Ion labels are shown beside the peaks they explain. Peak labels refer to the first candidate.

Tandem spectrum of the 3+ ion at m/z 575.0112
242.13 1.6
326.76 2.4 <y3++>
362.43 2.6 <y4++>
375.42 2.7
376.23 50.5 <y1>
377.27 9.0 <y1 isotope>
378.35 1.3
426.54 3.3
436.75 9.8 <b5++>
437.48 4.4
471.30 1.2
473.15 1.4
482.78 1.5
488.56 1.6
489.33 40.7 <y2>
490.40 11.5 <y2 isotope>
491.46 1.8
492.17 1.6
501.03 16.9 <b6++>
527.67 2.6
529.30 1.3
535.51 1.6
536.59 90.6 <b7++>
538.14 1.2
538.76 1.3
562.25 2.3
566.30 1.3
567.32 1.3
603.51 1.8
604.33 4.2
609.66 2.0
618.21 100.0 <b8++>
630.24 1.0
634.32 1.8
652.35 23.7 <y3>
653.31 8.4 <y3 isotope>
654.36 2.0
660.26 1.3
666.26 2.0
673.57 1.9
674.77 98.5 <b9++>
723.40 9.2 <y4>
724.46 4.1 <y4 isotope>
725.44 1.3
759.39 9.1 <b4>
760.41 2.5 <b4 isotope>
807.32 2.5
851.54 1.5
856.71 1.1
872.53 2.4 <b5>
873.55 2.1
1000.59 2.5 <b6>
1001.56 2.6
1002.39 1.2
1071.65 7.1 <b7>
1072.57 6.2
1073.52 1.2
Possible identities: {"[TMT6plex]-IWTELQAYIK[TMT6plex]": "99%"}
Modified residues: a TMT 6/10/11-plex tag on the N-terminus and a TMT 6/10/11-plex tag on K10 | Elemental formula: C77[13C]8H133N15[15N]2O20 | Mass error: -0.2 ppm | Share of listed intensity explained: 87% | Protein: Adenylyl cyclase-associated protein 1 (CAP1, Q01518) | Location: 189-198 | Organism: Homo sapiens | Order not shown by the fragments: I1-E4

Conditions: The sample was prepared from Homo sapiens. The sample was digested using trypsin. Tandem mass spectra were obtained on Orbitrap Fusion by means of CID fragmentation. Fragment masses are of low resolution, good to about 0.5 m/z.